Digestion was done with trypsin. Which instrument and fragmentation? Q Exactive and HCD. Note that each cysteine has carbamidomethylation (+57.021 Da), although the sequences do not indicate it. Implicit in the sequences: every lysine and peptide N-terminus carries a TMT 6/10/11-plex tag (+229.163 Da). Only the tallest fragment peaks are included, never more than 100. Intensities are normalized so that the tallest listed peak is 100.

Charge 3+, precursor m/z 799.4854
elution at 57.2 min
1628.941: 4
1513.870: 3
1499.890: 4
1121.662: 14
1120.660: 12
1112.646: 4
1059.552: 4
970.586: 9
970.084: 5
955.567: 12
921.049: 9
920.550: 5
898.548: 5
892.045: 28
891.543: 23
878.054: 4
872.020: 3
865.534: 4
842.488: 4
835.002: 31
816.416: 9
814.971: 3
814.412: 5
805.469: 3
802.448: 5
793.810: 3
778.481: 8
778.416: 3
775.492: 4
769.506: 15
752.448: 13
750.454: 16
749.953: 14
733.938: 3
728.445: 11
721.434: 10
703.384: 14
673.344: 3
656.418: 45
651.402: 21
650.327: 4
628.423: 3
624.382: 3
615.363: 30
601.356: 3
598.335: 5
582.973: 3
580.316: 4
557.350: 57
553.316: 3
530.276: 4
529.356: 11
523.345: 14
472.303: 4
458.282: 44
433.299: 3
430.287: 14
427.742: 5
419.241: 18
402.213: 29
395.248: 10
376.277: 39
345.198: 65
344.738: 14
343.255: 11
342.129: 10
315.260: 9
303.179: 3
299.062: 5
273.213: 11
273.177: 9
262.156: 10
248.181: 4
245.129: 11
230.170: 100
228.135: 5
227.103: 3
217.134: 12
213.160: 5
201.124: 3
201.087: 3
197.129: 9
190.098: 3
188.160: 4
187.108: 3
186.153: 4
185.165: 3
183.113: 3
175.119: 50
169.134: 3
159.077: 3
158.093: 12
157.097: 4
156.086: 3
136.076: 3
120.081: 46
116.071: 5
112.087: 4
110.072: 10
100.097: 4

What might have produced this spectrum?
DIVVIEGEKLNIPVPFR, probability 99%

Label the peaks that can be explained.
112.087 is immonium R-17, 120.081 is immonium F, 158.093 is y1-17, 169.134 is internal PV-28, 175.119 is y1, 185.165 is internal IV-28, 197.129 is internal PV, 213.160 is internal IV, 217.134 is internal PF-28, 228.135 is internal LN, 230.170 is cleaved tag, 245.129 is internal PF, 345.198 is b1, 402.213 is y3-17, 419.241 is y3, 430.287 is a2, 458.282 is b2, 529.356 is a3, 557.350 is b3, 598.335 is y5-17, 615.363 is y5, 628.423 is a4, 656.418 is b4, 721.434 is b9^2, 728.445 is y6, 749.953 is y11^2, 750.454 is y11^2 iso1, 769.506 is b5, 793.810 is prec-17^3, 805.469 is y12-18^2, 835.002 is b11^2, 842.488 is y7, 891.543 is b12^2, 892.045 is b12^2 iso1, 898.548 is b6, 920.550 is y14^2, 921.049 is y14^2 iso1, 955.567 is b7, 970.084 is y15^2, 970.586 is y15^2 iso1

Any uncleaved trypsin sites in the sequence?
The sequence shows 1: after K9.